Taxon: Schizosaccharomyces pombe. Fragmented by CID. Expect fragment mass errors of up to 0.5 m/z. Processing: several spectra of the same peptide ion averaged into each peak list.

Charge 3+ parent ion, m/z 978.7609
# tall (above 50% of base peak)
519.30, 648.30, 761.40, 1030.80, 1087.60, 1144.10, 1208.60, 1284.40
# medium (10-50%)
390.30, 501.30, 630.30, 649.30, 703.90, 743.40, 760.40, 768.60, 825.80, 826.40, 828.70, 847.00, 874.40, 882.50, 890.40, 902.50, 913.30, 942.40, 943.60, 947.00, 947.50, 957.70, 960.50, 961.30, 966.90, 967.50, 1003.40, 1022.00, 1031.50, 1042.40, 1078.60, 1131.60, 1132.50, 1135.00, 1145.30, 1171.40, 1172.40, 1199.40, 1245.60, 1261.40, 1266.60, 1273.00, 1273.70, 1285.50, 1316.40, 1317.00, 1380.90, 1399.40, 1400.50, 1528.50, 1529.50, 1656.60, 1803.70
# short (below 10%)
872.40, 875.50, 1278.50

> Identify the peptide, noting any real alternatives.
IPVEDEDDEELDEQM(+15.99)QELLEESQR (99%)

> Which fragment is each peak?
390.30: y3 | 519.30: y4 | 630.30: y5-H2O | 648.30: y5 | 649.30: y5 M+1 | 703.90: y11 2+ | 743.40: y6-H2O | 761.40: y6 | 768.60: y12 2+ | 825.80: y13 2+ | 828.70: b14 2+ | 874.40: y7 | 875.50: y7 M+1 | 882.50: y14 2+ | 902.50: b15 2+ | 913.30: b8 | 947.00: y15 2+ | 1003.40: y8 | 1022.00: b17-H2O 2+ | 1030.80: b17 2+ | 1042.40: b9 | 1078.60: b18-H2O 2+ | 1087.60: b18 2+ | 1131.60: y9 | 1135.00: b19-H2O 2+ | 1144.10: b19 2+ | 1171.40: b10 | 1172.40: b10 M+1 | 1208.60: b20 2+ | 1266.60: b11-H2O | 1273.00: b21 2+ | 1278.50: y10 | 1284.40: b11 | 1285.50: b11 M+1 | 1316.40: b22 2+ | 1380.90: b23 2+ | 1399.40: b12 | 1400.50: b12 M+1 | 1528.50: b13 | 1529.50: b13 M+1 | 1656.60: b14 | 1803.70: b15

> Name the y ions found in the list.
y3, y4, y5, y6, y7, y8, y9, y10, y11, y12, y13, y14 and y15.